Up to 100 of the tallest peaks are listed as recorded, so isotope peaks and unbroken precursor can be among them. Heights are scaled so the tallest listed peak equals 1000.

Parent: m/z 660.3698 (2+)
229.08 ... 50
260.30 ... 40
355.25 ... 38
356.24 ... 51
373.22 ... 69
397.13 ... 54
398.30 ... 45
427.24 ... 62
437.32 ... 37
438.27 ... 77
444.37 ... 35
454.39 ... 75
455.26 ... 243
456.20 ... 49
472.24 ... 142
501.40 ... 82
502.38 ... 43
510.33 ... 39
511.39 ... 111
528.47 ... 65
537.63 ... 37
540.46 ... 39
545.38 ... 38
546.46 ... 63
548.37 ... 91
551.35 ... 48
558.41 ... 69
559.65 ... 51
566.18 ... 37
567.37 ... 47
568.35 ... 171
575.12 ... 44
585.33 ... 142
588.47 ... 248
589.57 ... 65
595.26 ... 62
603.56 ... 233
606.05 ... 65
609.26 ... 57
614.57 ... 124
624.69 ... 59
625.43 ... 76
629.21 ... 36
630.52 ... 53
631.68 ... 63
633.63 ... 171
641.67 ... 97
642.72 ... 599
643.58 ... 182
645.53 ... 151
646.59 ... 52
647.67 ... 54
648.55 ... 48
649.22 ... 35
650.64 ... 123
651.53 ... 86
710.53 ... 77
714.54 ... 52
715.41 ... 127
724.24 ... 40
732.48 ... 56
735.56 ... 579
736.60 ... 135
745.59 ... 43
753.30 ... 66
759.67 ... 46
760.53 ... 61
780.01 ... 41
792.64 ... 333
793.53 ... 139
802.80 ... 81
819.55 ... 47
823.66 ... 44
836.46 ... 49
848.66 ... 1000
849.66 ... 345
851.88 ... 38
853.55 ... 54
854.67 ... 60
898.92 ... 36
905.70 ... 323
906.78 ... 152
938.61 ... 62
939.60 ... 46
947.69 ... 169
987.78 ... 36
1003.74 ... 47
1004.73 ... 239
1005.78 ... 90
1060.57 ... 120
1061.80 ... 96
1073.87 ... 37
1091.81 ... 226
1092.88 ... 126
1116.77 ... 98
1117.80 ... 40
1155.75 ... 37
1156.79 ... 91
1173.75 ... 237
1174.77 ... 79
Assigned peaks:
| m/z | ion |
|---|---|
| 260.30 | y2 |
| 501.40 | y4 |
| 588.47 | y5 |
| 735.56 | y6 |
| 848.66 | y7 |
| 947.69 | y8 |
| 1004.73 | y9 |
| 1091.81 | y10 |
| 603.56 | y11²⁺ |
| 373.22 | b4 |
| 472.24 | b5 |
| 585.33 | b6 |
| 732.48 | b7 |
| 819.55 | b8 |
| 1060.57 | b10 |
| 1173.75 | b11 |
| 987.78 | y9-NH3 |
| 355.25 | b4-H2O |
| 356.24 | b4-NH3 |
| 454.39 | b5-H2O |
| 455.26 | b5-NH3 |
| 567.37 | b6-H2O |
| 568.35 | b6-NH3 |
| 714.54 | b7-H2O |
| 715.41 | b7-NH3 |
| 1155.75 | b11-H2O |
| 1156.79 | b11-NH3 |
| 444.37 | a5 |
| 456.20 | b5-NH3 isotope |
| 589.57 | y5 isotope |
| 736.60 | y6 isotope |
| 849.66 | y7 isotope |
| 1005.78 | y9 isotope |
| 1092.88 | y10 isotope |
| 1174.77 | b11 isotope |
Ranked matches:
- (cam)-GNSGVIFSQIIK (confidence 50%)
- anything else (confidence 50%)
Precursor neutral mass: 1318.725 Da

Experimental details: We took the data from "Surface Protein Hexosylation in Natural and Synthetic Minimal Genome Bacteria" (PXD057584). Organisms in this study: Mycoplasmoides genitalium G37 and Mycoplasma mycoides subsp. capri str. GM12. Sample details: strain: JCVI-Syn3A; material: membrane-enriched cell fraction; genotype: synthetic minimal genome; medium: SP4 medium with 3 mg/mL maltose; time: stationary phase; extract: trypsin/Lys-C digest, C18 cleanup. The protein sample was treated with trypsin for digestion. Mass spectrometer: LTQ Orbitrap Velos Pro. MS2 resolution: low (0.5 m/z tolerance).